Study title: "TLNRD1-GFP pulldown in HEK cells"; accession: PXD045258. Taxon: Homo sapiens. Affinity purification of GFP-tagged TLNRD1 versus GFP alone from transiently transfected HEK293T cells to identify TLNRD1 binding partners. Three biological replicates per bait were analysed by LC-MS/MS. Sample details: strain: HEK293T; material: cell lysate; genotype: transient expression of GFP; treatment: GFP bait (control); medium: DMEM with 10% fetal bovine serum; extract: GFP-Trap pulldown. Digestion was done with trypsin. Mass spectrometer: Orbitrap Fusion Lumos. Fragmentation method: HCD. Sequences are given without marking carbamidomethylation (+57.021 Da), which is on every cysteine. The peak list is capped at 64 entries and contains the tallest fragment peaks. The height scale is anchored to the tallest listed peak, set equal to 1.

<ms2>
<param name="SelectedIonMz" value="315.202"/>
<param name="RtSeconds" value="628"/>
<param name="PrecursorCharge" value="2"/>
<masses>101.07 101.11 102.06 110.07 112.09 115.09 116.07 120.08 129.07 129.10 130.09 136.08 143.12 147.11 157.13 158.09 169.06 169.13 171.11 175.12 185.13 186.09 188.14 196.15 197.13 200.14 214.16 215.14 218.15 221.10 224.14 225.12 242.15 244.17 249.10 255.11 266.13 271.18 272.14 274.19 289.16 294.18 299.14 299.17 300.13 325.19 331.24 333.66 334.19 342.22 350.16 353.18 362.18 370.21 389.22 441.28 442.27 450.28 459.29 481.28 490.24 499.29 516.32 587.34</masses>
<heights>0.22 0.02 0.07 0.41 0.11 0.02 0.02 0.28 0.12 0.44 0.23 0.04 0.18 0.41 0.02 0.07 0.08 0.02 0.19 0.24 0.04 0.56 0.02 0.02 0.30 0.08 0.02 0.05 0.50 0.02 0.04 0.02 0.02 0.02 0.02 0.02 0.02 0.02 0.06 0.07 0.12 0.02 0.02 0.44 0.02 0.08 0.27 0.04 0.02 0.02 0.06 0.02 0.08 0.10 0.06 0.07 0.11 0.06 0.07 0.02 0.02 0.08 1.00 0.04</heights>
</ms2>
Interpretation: GLAGALK (prob. 85%)
Mods: none; Elemental formula: C28H52N8O8; Theoretical neutral mass: 628.3908 Da; Observed mass: 628.389 Da; Residues the ladder does not order: G1-L2
Peak assignments: y1-H2O at 129.10 | b4 at 299.17 | y1 at 147.11 | y3 at 331.24 | y1-NH3 at 130.09 | b2 at 171.11 | a2 at 143.12 | y5-NH3 at 442.27 | b5 at 370.21 | y5 at 459.29 | b3-H2O at 224.14 | a3 at 214.16 | imm. K at 101.11 | b3 at 242.15 | a4 at 271.18 | a5 at 342.22